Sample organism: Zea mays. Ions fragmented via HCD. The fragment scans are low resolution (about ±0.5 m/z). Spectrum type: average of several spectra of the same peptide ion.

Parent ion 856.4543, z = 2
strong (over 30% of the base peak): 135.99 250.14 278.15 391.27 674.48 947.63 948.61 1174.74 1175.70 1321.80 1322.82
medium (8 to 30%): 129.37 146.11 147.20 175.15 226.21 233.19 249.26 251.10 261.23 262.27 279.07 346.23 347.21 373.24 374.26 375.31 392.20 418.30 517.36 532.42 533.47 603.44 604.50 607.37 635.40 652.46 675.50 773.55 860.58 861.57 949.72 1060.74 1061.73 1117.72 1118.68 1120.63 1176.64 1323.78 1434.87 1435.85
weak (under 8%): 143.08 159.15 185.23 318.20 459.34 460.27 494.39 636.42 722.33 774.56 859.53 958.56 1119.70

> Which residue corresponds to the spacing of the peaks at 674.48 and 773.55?
A residue mass of 99.07, that of valine (V), matches the observed gap of 99.07.

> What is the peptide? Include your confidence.
NYIFGGISSVAANASIK
Chance of being right: 0.99
Other candidates: none close

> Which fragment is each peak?
  135.99 immonium Y
  147.20 y1
  250.14 a2
  261.23 b2-NH3
  278.15 b2
  347.21 y3
  373.24 b3-H2O
  391.27 b3
  392.20 b3 isotope
  418.30 y4
  532.42 y5
  603.44 y6
  604.50 y6 isotope
  635.40 b6-NH3
  652.46 b6
  674.48 y7
  675.50 y7 isotope
  773.55 y8
  774.56 y8 isotope
  860.58 y9
  861.57 y9 isotope
  947.63 y10
  948.61 y10 isotope
  1060.74 y11
  1061.73 y11 isotope
  1117.72 y12
  1118.68 y12 isotope
  1174.74 y13
  1175.70 y13 isotope
  1321.80 y14
  1322.82 y14 isotope
  1434.87 y15
  1435.85 y15 isotope

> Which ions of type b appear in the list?
b2, b3 and b6.